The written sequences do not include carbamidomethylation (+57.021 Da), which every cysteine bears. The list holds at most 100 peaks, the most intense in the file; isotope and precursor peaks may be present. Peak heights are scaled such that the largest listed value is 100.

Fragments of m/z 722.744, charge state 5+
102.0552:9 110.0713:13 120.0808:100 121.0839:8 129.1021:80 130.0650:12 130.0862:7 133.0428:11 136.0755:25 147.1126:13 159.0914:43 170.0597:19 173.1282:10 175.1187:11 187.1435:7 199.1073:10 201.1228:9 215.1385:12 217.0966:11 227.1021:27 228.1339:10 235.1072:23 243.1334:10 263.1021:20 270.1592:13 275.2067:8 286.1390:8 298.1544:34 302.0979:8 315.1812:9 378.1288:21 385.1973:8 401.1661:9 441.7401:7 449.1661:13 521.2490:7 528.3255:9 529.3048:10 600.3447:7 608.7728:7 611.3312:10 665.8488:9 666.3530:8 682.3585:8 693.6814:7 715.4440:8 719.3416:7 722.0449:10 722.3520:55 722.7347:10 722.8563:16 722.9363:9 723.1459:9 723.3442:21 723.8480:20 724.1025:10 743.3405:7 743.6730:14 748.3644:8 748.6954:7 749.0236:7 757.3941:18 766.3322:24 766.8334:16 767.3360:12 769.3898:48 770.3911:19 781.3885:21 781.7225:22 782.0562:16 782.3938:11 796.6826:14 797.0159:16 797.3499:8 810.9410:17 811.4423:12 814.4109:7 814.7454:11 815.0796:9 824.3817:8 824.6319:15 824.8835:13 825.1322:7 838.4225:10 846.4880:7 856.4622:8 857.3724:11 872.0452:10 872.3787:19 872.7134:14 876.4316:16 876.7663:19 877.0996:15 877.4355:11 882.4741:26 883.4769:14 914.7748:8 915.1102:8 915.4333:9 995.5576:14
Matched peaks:
  147.1126 y1
  275.2067 y2
  682.3585 y5
  769.3898 y6
  385.1973 y6 2+
  882.4741 y7
  441.7401 y7 2+
  995.5576 y8
  611.3312 y10 2+
  315.1812 b2
  608.7728 b10 2+
  766.3322 b12 2+
  743.3405 b18 3+
  796.6826 b19 3+
  872.0452 b21 3+
  129.1021 y1-H2O
  130.0862 y1-NH3
  298.1544 b2-NH3
  102.0552 immonium E
  110.0713 immonium H
  120.0808 immonium F
  133.0428 immonium C(cam)
  159.0914 immonium W
  121.0839 immonium F isotope
  743.6730 b18 3+ isotope
  766.8334 b12 2+ isotope
  767.3360 b12 2+ 2nd isotope
  770.3911 y6 isotope
  797.0159 b19 3+ isotope
  797.3499 b19 3+ 2nd isotope
  872.3787 b21 3+ isotope
  872.7134 b21 3+ 2nd isotope
  883.4769 y7 isotope
Peptide: WKGFSEEHNTWEPEKNLDCPELISEFMKK with an M+1 precursor 90%
Monoisotopic mass: 3607.6752 Da
Matched intensity: 43%
Bond coverage: 11 of 28
From protein: Chromobox protein homolog 5 (CBX5, P45973)
Position in protein: 41-69
Order not shown by the fragments: W1-K2, G3-T10, W11-E12, P13-D18, P20-E21, E25-M27

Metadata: Species sampled: Homo sapiens. The proteins had been digested by trypsin. The method of fragmentation was HCD.